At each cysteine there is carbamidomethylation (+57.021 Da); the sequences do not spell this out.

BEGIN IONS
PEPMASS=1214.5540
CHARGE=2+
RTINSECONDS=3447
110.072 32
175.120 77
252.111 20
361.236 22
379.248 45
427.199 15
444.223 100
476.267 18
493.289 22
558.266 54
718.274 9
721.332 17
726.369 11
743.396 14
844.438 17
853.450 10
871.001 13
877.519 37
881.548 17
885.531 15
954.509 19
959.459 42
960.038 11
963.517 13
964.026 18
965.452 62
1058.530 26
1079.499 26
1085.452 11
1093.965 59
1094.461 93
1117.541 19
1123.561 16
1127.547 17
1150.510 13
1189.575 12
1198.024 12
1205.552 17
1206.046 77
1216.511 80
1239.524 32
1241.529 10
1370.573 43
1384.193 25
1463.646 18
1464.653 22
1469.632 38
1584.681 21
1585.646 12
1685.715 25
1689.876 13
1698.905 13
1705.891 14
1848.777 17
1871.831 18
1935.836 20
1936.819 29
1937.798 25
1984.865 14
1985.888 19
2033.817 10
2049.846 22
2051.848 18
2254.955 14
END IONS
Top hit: KLHNSYTDVMCNPFYNPGDR (99%)
Modified residues: only the fixed ones; Formula: C105H154N30O33S2; Monoisotopic mass: 2427.0736 Da; Precursor mass error: +8.2 ppm; Cleavages seen: 16 of 19; Protein: Trafficking protein particle complex subunit 2-like protein (TRAPPC2L, Q9UL33)
Identified fragments: y4 444.223, y18++ 13C 1094.461, y1 175.120, p-NH3++ 1206.046, y8 965.452, y18++ 1093.965, y5 558.266, b3 379.248, y11 1370.573, b8 959.459, y12 1469.632, y10 1239.524, Imm-H 110.072, y9 1079.499, b9 1058.530, y14 1685.715, y17 2049.846, b4 493.289, b12 13C 1464.653, b3-H2O 361.236, y13 1584.681, y16 1935.836, int(HN) 252.111, b12 1463.646, b4-NH3 476.267, y6 721.332, y15 1848.777, p-H2O++ 1205.552, b7 844.438, y4-NH3 427.199, b16 1984.865, b6 743.396, y19++ 1150.510, b10 1189.575, b6-NH3 726.369, y18-NH3++ 1085.452

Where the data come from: This one is from Homo sapiens. The digestion used trypsin. Acquired with HCD fragmentation.